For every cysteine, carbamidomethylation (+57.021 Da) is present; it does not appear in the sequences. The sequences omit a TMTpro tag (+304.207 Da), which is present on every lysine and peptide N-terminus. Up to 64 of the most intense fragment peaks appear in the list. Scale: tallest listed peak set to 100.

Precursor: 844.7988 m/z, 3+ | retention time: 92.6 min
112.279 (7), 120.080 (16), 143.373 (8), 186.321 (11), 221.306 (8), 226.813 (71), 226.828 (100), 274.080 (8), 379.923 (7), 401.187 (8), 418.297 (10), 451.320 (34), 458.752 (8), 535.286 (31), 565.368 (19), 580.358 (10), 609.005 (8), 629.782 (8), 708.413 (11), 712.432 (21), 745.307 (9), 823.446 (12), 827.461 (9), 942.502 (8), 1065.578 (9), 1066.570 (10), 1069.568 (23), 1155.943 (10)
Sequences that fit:
1) LFFDNQLATLLEDQEK, 99%
Mods: only the fixed ones | Molecular formula: C103[13C]14H184N22[15N]4O35 | Intensity explained: 35% | Bond coverage: 10 of 15 | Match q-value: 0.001 | Neutral mass: 2531.375 Da | Stretches of unproven order: N5-Q6, L7-L10, L11-E12
Peak identities:
112.279 7 unassigned
120.080 16 imm. F
143.373 8 unassigned
186.321 11 unassigned
221.306 8 unassigned
226.813 71 unassigned
226.828 100 unassigned
274.080 8 unassigned
379.923 7 unassigned
401.187 8 unassigned
418.297 10 b1
451.320 34 y1
458.752 8 unassigned
535.286 31 unassigned
565.368 19 b2
580.358 10 y2
609.005 8 unassigned
629.782 8 unassigned
708.413 11 y3
712.432 21 b3
745.307 9 unassigned
823.446 12 y4
827.461 9 b4
942.502 8 unassigned
1065.578 9 y6
1066.570 10 unassigned
1069.568 23 b6
1155.943 10 unassigned

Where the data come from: The protease used was trypsin. What were the spectra measured on? Orbitrap Fusion Lumos.